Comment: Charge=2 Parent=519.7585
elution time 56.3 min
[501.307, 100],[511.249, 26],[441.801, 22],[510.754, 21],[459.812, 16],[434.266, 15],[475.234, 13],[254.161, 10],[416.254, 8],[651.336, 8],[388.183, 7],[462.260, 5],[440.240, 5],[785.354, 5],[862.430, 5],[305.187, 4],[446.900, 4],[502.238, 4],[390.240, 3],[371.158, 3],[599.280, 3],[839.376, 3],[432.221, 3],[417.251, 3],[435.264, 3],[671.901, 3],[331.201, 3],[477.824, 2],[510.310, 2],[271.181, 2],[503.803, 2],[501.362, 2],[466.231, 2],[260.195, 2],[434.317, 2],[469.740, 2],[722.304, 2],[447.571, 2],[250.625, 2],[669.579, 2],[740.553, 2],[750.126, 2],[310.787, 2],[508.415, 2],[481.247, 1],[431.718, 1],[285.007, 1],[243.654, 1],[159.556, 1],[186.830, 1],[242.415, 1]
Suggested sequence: RPWPNPNSA (0.99)
Mods: none
Elemental formula: C46H67N15O13
Explained intensity: 32%
Bonds covered: 5 of 8
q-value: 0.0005
Organism: Homo sapiens
Stretches of unproven order: R1-P2, P4-N5, P6-N7
Annotated peaks: b2 at 254.161; y4-NH3 at 371.158; y4 at 388.183; b7²⁺ at 431.718; b3 at 440.240; b8-H2O²⁺ at 466.231; b8²⁺ at 475.234; prec-H2O²⁺ at 510.754; prec-NH3²⁺ at 511.249; y6 at 599.280; b5 at 651.336; y7 at 785.354; b7 at 862.430

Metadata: This sample is of Homo sapiens origin. These are peptides measured without any protease digest. Fragmentation type: CID.